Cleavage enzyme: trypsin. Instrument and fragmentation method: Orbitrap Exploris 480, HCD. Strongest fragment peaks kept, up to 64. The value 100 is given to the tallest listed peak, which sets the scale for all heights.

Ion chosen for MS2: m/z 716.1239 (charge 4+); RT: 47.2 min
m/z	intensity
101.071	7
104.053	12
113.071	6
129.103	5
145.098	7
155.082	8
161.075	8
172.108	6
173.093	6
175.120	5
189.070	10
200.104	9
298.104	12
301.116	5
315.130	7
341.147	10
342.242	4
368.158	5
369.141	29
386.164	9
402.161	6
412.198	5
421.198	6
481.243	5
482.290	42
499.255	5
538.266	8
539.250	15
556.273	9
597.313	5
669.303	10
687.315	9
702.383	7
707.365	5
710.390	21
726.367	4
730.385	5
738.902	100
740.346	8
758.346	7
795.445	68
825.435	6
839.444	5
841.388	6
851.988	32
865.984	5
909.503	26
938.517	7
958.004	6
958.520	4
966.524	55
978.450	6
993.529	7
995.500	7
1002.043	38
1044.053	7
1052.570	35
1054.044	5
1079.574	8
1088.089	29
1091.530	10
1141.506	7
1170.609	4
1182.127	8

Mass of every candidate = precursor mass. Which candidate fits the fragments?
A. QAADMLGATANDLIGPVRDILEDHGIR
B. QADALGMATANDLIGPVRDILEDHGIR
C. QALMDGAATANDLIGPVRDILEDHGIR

(B)
For the b and y ions, the match counts are 18 for A, 22 for B and 17 for C.

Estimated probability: 0.99
Fragment ions:
175.120	y1 +R
482.290	y4 +HGI
597.313	y5 +D
726.367	y6 +E
839.444	y7 +L
710.390	y12^2
738.902	y13^2 +G
795.445	y14^2 +I
851.988	y15^2 +L
909.503	y16^2 +D
966.524	y17^2 +N
1002.043	y18^2 +A
1052.570	y19^2 +T
1088.089	y20^2 +A
1182.127	y22^2 +GM
200.104	b2 +QA
315.130	b3 +D
386.164	b4 +A
499.255	b5 +L
556.273	b6 +G
687.315	b7 +M
758.346	b8 +A
730.385	y13-NH3^2
958.004	y17-NH3^2
993.529	y18-NH3^2
1044.053	y19-NH3^2
1079.574	y20-NH3^2
298.104	b3-NH3
368.158	b4-H2O
369.141	b4-NH3
481.243	b5-H2O
538.266	b6-H2O
539.250	b6-NH3
669.303	b7-H2O
740.346	b8-H2O
841.388	b9-H2O
1141.506	b12-H2O
101.071	a1
172.108	a2
145.098	int(AT-CO)
155.082	int(GP)
161.075	int(GM-CO)
173.093	int(AT)
189.070	int(GM)
301.116	int(AND)
402.161	int(TAND)
104.053	M immonium